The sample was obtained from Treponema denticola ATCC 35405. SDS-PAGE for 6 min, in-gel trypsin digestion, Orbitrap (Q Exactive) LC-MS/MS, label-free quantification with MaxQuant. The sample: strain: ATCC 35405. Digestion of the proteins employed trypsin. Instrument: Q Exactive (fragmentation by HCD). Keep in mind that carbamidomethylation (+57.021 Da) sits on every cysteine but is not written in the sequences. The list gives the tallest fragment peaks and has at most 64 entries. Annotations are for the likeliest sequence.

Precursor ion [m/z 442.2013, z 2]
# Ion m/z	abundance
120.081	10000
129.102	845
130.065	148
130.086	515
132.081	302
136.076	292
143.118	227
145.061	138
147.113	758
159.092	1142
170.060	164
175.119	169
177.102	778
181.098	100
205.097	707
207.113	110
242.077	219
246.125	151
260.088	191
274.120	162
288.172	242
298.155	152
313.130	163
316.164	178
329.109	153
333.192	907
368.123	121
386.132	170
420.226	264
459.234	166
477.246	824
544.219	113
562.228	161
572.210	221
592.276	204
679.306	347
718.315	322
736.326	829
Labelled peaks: 147.113 y1+ +K, 333.192 y2+ +W, 420.226 y3+ +S, 477.246 y4+ +G, 592.276 y5+ +N[+0.9840], 679.306 y6+ +S, 736.326 y7+ +G, 205.097 b2+ +FG, 129.102 y1-H2O+, 130.086 y1-NH3+, 316.164 y2-NH3+, 459.234 y4-H2O+, 718.315 y7-H2O+, 274.120 b3-H2O+, 177.102 a2+, 145.061 int(GS), 242.077 int(GSN[+0.9840]-H2O), 260.088 int(GSN[+0.9840]), 120.081 Imm-F, 159.092 Imm-W
Sequences that fit:
- FGSN[+0.9840]GSWK 99%
Modifications: deamidation on N4 | Formula: C40H54N10O13 | Precursor error: +1.0 ppm | Bonds covered: 7 of 7 | Neutral mass: 882.388 Da | Order not fixed by the main ion series: none